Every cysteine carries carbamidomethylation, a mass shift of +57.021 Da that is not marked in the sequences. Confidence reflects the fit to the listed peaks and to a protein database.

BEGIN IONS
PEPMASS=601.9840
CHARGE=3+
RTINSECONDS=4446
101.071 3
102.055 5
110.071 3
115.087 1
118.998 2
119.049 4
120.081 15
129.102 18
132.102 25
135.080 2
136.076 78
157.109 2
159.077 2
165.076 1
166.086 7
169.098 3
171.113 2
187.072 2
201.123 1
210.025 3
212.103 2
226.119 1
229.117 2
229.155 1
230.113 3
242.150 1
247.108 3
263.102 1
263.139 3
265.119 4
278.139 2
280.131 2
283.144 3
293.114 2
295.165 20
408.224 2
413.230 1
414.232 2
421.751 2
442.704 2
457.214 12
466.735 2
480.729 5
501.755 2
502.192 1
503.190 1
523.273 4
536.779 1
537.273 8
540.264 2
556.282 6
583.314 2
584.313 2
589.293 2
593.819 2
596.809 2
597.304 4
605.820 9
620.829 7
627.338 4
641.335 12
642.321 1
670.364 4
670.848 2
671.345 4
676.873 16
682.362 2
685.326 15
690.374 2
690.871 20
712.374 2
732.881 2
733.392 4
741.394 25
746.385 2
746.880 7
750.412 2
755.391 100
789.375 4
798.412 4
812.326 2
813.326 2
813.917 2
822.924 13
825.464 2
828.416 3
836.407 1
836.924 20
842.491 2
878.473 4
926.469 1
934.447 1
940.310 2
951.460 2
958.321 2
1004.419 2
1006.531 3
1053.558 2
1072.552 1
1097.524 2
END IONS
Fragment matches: immonium Q 101.071, immonium E 102.055, y1 132.102, immonium Y 136.076, int. AD-CO 159.077, int. AV 171.113, int. AD 187.072, int. VE-CO 201.123, int. VE 229.117, int. LQ 242.150, int. EY-CO 265.119, int. EY 293.114, y2 295.165, b4 457.214, y4 523.273, b5 556.282, b10-H2O 2+ 596.809, b10-NH3 2+ 597.304, b10 2+ 605.820, b11 2+ 641.335, b12-NH3 2+ 682.362, b6 685.326, b12 2+ 690.871, y6-NH3 733.392, b13-H2O 2+ 746.385, b13-NH3 2+ 746.880, y6 750.412, b13 2+ 755.391, b7 798.412, b14-NH3 2+ 828.416, b14 2+ 836.924, y7 878.473, b8 926.469, y8 1006.531
Rank 1: RNADVELQQRAVEYL
Conf.: 99%
PTMs: none
Elemental formula: C77H126N24O26
Precursor mass error: +1.5 ppm
Matched intensity: 62%
Cleavages seen: 11 of 14
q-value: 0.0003
Precursor neutral mass: 1802.930 Da
Order not shown by the fragments: R1-D4

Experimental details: Taxonomy: Homo sapiens. Recorded for this sample: material: prefrontal cortex, sarkosyl-insoluble filament extract; clinical group: FTLD-TDP type C; extract: sarkosyl-insoluble, chymotrypsin digest; fraction: 3. Enzymatic digestion was performed using chymotrypsin. Mass spectrometer: Q Exactive Plus. Fragmentation method: HCD.